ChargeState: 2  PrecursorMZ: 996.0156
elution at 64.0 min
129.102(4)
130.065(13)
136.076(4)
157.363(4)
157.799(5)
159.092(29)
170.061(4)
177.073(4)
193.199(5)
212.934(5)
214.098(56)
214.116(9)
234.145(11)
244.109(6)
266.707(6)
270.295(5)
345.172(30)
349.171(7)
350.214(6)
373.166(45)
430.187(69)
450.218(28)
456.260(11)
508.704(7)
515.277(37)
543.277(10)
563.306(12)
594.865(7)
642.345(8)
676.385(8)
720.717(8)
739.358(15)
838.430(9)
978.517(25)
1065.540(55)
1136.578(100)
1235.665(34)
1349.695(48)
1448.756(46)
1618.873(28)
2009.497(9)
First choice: WWGIVNVASSTNLLTDSK - 99%
Mods: none
Formula: C90H139N23O28
Error: +0.3 ppm
Share of listed intensity explained: 82%
Protein match: Proto-oncogene Wnt-1 (WNT1, P04628)
Location: 34-51
Species: Homo sapiens
Measured neutral mass: 1990.017 Da
Residues the ladder does not order: S10-N12, S17-K18
What each peak is: y2 = 234.145, y3 = 349.171, y4 = 450.218, y5 = 563.306, y6 = 676.385, y9 = 978.517, y10 = 1065.540, y11 = 1136.578, y12 = 1235.665, y13 = 1349.695, y14 = 1448.756, y16 = 1618.873, b2 = 373.166, b3 = 430.187, b4 = 543.277, b5 = 642.345, y1-H2O = 129.102, b6-NH3 = 739.358, b7-NH3 = 838.430, a2 = 345.172, a4 = 515.277, int(VN) = 214.116, int(WG) = 244.109, int(WGIV) = 456.260, imm(W) = 159.092

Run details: Source organism: Homo sapiens. Proteolysis: trypsin. Fragmentation technique: HCD.